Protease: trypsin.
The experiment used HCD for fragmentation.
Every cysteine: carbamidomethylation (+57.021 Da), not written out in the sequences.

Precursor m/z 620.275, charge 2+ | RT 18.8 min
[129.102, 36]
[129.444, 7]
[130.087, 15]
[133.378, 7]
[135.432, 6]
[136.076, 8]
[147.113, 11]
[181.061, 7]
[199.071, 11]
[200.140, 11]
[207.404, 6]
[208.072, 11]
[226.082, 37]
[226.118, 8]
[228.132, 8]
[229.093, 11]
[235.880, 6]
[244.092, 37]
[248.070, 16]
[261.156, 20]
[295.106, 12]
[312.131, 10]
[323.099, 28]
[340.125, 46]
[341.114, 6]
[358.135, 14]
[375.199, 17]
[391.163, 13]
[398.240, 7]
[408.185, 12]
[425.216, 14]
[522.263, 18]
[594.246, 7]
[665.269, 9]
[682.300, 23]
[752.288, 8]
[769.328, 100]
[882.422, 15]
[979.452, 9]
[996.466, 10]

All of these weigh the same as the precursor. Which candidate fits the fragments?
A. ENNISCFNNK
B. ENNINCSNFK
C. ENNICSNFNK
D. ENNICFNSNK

ENNISCFNNK (A). Counting the matched b and y ions gives 10 for A, 6 for B, 8 for C and 7 for D.

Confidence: confident, 99%
Ions assigned:
769.328	y6
340.125	b3-H2O
244.092	b2
226.082	b2-H2O
129.102	y1-H2O
682.300	y5
261.156	y2
522.263	y4
375.199	y3
248.070	int(SC)
882.422	y7
130.087	y1-NH3
358.135	b3
229.093	int(NN)
200.140	int(NI-CO)
147.113	y1
996.466	y8
665.269	y5-NH3
228.132	int(NI)
341.114	b3-NH3